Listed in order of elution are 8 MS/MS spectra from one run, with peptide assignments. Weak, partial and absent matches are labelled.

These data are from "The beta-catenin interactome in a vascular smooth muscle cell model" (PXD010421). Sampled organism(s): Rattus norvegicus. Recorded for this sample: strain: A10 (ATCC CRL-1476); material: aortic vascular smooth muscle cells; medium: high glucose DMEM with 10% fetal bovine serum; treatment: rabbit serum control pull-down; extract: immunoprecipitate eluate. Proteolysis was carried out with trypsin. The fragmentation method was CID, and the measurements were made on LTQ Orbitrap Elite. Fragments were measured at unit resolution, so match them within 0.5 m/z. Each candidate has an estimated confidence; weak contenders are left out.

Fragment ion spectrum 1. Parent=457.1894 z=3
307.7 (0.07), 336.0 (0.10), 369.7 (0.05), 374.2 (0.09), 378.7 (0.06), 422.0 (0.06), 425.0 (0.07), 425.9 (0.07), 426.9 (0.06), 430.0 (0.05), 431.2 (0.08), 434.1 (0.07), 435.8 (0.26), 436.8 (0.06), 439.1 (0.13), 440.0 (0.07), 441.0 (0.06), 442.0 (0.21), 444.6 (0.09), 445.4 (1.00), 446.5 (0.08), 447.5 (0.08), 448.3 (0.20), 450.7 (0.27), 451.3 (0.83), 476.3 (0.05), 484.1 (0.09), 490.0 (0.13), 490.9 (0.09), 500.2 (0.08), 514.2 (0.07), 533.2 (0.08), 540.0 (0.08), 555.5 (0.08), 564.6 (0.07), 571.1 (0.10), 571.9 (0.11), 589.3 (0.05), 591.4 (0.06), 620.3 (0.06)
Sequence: QLEEAEEEAQR plus a calcium ion in place of two protons (+37.947 Da), site not determined [90%]
Peak identities:
307.7 (0.07) (n/a), 336.0 (0.10) (y5²⁺), 369.7 (0.05) (n/a), 374.2 (0.09) (y3), 378.7 (0.06) (n/a), 422.0 (0.06) (n/a), 425.0 (0.07) (n/a), 425.9 (0.07) (n/a), 426.9 (0.06) (n/a), 430.0 (0.05) (n/a), 431.2 (0.08) (n/a), 434.1 (0.07) (n/a), 435.8 (0.26) (y7²⁺), 436.8 (0.06) (n/a), 439.1 (0.13) (n/a), 440.0 (0.07) (n/a), 441.0 (0.06) (n/a), 442.0 (0.21) (n/a), 444.6 (0.09) (n/a), 445.4 (1.00) (n/a), 446.5 (0.08) (n/a), 447.5 (0.08) (n/a), 448.3 (0.20) (n/a), 450.7 (0.27) (n/a), 451.3 (0.83) (prec-H2O³⁺), 476.3 (0.05) (n/a), 484.1 (0.09) (n/a), 490.0 (0.13) (n/a), 490.9 (0.09) (n/a), 500.2 (0.08) (n/a), 514.2 (0.07) (n/a), 533.2 (0.08) (n/a), 540.0 (0.08) (n/a), 555.5 (0.08) (n/a), 564.6 (0.07) (n/a), 571.1 (0.10) (b5), 571.9 (0.11) (n/a), 589.3 (0.05) (n/a), 591.4 (0.06) (n/a), 620.3 (0.06) (n/a)

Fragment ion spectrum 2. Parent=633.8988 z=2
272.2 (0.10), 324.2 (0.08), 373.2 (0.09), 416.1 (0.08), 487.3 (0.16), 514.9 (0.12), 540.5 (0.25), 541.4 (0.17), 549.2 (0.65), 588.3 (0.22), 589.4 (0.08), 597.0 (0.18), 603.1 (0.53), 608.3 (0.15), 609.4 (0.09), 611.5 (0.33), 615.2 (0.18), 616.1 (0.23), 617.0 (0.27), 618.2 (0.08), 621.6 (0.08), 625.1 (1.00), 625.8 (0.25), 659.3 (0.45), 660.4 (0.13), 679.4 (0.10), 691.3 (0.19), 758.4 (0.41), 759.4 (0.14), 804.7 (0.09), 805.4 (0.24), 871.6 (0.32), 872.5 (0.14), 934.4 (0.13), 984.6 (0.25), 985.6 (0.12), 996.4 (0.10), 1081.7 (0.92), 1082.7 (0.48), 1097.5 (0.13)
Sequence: [Carbamidomethyl]-KPILVATAVAAR [85%]
Peak identities:
272.2 (0.10) (n/a), 324.2 (0.08) (n/a), 373.2 (0.09) (n/a), 416.1 (0.08) (y4), 487.3 (0.16) (y5), 514.9 (0.12) (n/a), 540.5 (0.25) (n/a), 541.4 (0.17) (n/a), 549.2 (0.65) (n/a), 588.3 (0.22) (y6), 589.4 (0.08) (y6+i), 597.0 (0.18) (n/a), 603.1 (0.53) (n/a), 608.3 (0.15) (b5), 609.4 (0.09) (n/a), 611.5 (0.33) (n/a), 615.2 (0.18) (n/a), 616.1 (0.23) (n/a), 617.0 (0.27) (n/a), 618.2 (0.08) (n/a), 621.6 (0.08) (n/a), 625.1 (1.00) (prec-H2O²⁺), 625.8 (0.25) (n/a), 659.3 (0.45) (y7), 660.4 (0.13) (y7+i), 679.4 (0.10) (b6), 691.3 (0.19) (n/a), 758.4 (0.41) (y8), 759.4 (0.14) (y8+i), 804.7 (0.09) (n/a), 805.4 (0.24) (n/a), 871.6 (0.32) (y9), 872.5 (0.14) (y9+i), 934.4 (0.13) (n/a), 984.6 (0.25) (y10), 985.6 (0.12) (y10+i), 996.4 (0.10) (n/a), 1081.7 (0.92) (y11), 1082.7 (0.48) (y11+i), 1097.5 (0.13) (n/a)

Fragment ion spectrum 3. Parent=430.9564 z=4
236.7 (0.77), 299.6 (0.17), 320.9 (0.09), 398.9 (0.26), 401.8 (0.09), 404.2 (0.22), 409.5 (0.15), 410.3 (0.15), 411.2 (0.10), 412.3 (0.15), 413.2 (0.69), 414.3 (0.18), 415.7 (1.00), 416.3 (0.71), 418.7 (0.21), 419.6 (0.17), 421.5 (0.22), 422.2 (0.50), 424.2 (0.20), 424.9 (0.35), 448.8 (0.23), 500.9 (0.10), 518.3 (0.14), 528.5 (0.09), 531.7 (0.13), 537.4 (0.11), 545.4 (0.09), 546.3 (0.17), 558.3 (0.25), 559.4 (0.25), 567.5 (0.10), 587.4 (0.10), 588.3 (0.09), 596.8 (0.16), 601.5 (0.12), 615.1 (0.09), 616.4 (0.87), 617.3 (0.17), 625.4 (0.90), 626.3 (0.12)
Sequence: no peptide assigned

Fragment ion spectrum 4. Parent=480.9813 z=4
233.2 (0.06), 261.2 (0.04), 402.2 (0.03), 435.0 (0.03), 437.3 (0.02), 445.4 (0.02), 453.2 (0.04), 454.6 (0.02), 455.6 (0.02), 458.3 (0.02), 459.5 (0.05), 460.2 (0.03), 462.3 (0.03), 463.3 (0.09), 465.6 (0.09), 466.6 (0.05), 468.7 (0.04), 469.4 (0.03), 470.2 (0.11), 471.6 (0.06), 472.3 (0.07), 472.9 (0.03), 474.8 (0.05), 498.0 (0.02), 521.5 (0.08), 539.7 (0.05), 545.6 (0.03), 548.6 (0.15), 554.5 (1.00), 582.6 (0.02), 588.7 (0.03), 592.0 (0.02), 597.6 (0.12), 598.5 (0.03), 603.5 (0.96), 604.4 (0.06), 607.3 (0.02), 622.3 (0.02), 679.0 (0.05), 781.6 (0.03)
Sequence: IFVGGIKEDTEEYNLR plus a calcium ion in place of two protons (+37.947 Da), site not determined [40%]
Peak identities:
233.2 (0.06) (a2), 261.2 (0.04) (b2), 402.2 (0.03) (y3), 435.0 (0.03) (n/a), 437.3 (0.02) (n/a), 445.4 (0.02) (n/a), 453.2 (0.04) (n/a), 454.6 (0.02) (n/a), 455.6 (0.02) (n/a), 458.3 (0.02) (n/a), 459.5 (0.05) (n/a), 460.2 (0.03) (n/a), 462.3 (0.03) (n/a), 463.3 (0.09) (n/a), 465.6 (0.09) (n/a), 466.6 (0.05) (n/a), 468.7 (0.04) (n/a), 469.4 (0.03) (n/a), 470.2 (0.11) (n/a), 471.6 (0.06) (n/a), 472.3 (0.07) (n/a), 472.9 (0.03) (n/a), 474.8 (0.05) (n/a), 498.0 (0.02) (n/a), 521.5 (0.08) (y13³⁺), 539.7 (0.05) (n/a), 545.6 (0.03) (n/a), 548.6 (0.15) (y14-H2O³⁺ or y14-NH3³⁺), 554.5 (1.00) (y14³⁺), 582.6 (0.02) (n/a), 588.7 (0.03) (n/a), 592.0 (0.02) (n/a), 597.6 (0.12) (y15-H2O³⁺ or y15-NH3³⁺), 598.5 (0.03) (n/a), 603.5 (0.96) (y15³⁺ or y9²⁺), 604.4 (0.06) (n/a), 607.3 (0.02) (n/a), 622.3 (0.02) (n/a), 679.0 (0.05) (n/a), 781.6 (0.03) (y13²⁺)

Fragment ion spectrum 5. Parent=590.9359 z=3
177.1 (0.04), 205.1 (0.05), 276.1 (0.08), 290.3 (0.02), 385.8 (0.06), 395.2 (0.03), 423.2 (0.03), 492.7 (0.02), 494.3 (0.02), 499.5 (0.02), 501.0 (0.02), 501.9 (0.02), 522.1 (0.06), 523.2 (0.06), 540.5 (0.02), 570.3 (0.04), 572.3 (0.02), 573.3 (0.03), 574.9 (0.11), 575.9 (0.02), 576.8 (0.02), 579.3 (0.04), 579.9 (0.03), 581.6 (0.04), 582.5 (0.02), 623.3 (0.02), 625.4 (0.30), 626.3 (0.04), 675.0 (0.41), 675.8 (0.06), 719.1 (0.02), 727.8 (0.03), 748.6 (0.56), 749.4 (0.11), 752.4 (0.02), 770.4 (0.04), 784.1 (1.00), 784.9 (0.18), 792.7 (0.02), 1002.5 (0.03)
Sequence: GFAFVTFDDH[Carbamidomethyl]DTVDK [40%]; or GFAFVTFDDHDTVD[Carbamidomethyl]K [10%]; or GFAFVTFDDHD[Carbamidomethyl]TVDK [10%]; or GFAFVTFD[Carbamidomethyl]DHDTVDK [5%]
These differ only in where the modification sits.
Peak identities (top candidate):
177.1 (0.04) (a2), 205.1 (0.05) (b2), 276.1 (0.08) (b3), 290.3 (0.02) (n/a), 385.8 (0.06) (b7²⁺), 395.2 (0.03) (a4), 423.2 (0.03) (b4), 492.7 (0.02) (n/a), 494.3 (0.02) (n/a), 499.5 (0.02) (n/a), 501.0 (0.02) (n/a), 501.9 (0.02) (n/a), 522.1 (0.06) (b5), 523.2 (0.06) (n/a), 540.5 (0.02) (n/a), 570.3 (0.04) (n/a), 572.3 (0.02) (n/a), 573.3 (0.03) (n/a), 574.9 (0.11) (y9²⁺), 575.9 (0.02) (n/a), 576.8 (0.02) (n/a), 579.3 (0.04) (n/a), 579.9 (0.03) (n/a), 581.6 (0.04) (n/a), 582.5 (0.02) (n/a), 623.3 (0.02) (b6), 625.4 (0.30) (y10²⁺), 626.3 (0.04) (n/a), 675.0 (0.41) (y11²⁺), 675.8 (0.06) (n/a), 719.1 (0.02) (n/a), 727.8 (0.03) (n/a), 748.6 (0.56) (y12²⁺), 749.4 (0.11) (n/a), 752.4 (0.02) (n/a), 770.4 (0.04) (b7), 784.1 (1.00) (y13²⁺), 784.9 (0.18) (n/a), 792.7 (0.02) (n/a), 1002.5 (0.03) (n/a)

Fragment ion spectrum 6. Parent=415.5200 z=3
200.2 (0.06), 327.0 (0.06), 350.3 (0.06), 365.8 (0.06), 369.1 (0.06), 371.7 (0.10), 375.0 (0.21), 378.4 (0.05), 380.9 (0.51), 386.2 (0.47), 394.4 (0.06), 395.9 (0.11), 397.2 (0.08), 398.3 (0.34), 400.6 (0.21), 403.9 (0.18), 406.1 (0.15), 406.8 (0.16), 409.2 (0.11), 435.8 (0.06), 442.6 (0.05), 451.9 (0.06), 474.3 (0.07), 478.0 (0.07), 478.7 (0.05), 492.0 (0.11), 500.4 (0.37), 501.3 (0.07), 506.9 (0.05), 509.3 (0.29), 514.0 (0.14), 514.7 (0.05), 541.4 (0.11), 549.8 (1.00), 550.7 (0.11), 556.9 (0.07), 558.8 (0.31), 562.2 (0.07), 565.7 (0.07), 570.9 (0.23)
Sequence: NLDFQDVLDK with a calcium ion in place of two protons (+37.947 Da); the site is not settled [90%]
Peak identities:
200.2 (0.06) (n/a), 327.0 (0.06) (n/a), 350.3 (0.06) (n/a), 365.8 (0.06) (n/a), 369.1 (0.06) (n/a), 371.7 (0.10) (n/a), 375.0 (0.21) (y3), 378.4 (0.05) (n/a), 380.9 (0.51) (b3), 386.2 (0.47) (b6²⁺), 394.4 (0.06) (n/a), 395.9 (0.11) (n/a), 397.2 (0.08) (n/a), 398.3 (0.34) (n/a), 400.6 (0.21) (n/a), 403.9 (0.18) (n/a), 406.1 (0.15) (n/a), 406.8 (0.16) (n/a), 409.2 (0.11) (n/a), 435.8 (0.06) (n/a), 442.6 (0.05) (n/a), 451.9 (0.06) (n/a), 474.3 (0.07) (y4), 478.0 (0.07) (n/a), 478.7 (0.05) (n/a), 492.0 (0.11) (b8²⁺), 500.4 (0.37) (n/a), 501.3 (0.07) (n/a), 506.9 (0.05) (n/a), 509.3 (0.29) (y8²⁺), 514.0 (0.14) (n/a), 514.7 (0.05) (n/a), 541.4 (0.11) (n/a), 549.8 (1.00) (b9²⁺), 550.7 (0.11) (n/a), 556.9 (0.07) (n/a), 558.8 (0.31) (n/a), 562.2 (0.07) (n/a), 565.7 (0.07) (y9²⁺), 570.9 (0.23) (n/a)

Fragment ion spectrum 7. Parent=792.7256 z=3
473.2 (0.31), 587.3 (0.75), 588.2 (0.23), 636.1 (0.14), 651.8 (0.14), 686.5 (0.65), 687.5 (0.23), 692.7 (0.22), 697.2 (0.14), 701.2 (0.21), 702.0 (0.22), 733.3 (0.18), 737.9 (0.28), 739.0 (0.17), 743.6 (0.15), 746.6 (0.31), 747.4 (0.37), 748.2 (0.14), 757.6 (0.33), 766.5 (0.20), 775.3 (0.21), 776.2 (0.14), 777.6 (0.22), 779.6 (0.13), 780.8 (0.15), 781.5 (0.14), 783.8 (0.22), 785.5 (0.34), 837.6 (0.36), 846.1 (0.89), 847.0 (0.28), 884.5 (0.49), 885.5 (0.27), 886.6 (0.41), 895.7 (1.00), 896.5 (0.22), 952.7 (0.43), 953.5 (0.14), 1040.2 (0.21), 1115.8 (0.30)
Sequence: no peptide assigned

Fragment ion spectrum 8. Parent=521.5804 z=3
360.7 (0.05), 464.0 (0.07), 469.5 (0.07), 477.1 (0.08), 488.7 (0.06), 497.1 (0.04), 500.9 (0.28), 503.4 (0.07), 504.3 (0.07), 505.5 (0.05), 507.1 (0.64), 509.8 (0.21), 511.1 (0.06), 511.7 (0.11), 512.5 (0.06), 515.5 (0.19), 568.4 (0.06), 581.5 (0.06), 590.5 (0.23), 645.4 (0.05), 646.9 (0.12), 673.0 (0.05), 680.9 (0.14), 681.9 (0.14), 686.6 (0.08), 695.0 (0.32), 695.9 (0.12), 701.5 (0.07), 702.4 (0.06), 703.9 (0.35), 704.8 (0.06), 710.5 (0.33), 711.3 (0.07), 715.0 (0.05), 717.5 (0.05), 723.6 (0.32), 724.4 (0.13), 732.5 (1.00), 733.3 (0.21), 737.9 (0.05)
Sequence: VGNLGLATSFFNER and a calcium ion in place of two protons (+37.947 Da), position not fixed by the fragments [30%]
Peak identities:
360.7 (0.05) (n/a), 464.0 (0.07) (n/a), 469.5 (0.07) (n/a), 477.1 (0.08) (n/a), 488.7 (0.06) (n/a), 497.1 (0.04) (n/a), 500.9 (0.28) (n/a), 503.4 (0.07) (n/a), 504.3 (0.07) (n/a), 505.5 (0.05) (n/a), 507.1 (0.64) (n/a), 509.8 (0.21) (n/a), 511.1 (0.06) (n/a), 511.7 (0.11) (n/a), 512.5 (0.06) (n/a), 515.5 (0.19) (prec-H2O³⁺), 568.4 (0.06) (n/a), 581.5 (0.06) (n/a), 590.5 (0.23) (y10²⁺), 645.4 (0.05) (n/a), 646.9 (0.12) (y11²⁺), 673.0 (0.05) (n/a), 680.9 (0.14) (n/a), 681.9 (0.14) (n/a), 686.6 (0.08) (n/a), 695.0 (0.32) (b13²⁺), 695.9 (0.12) (n/a), 701.5 (0.07) (n/a), 702.4 (0.06) (n/a), 703.9 (0.35) (y12²⁺), 704.8 (0.06) (n/a), 710.5 (0.33) (n/a), 711.3 (0.07) (n/a), 715.0 (0.05) (n/a), 717.5 (0.05) (n/a), 723.6 (0.32) (n/a), 724.4 (0.13) (n/a), 732.5 (1.00) (y13²⁺), 733.3 (0.21) (n/a), 737.9 (0.05) (n/a)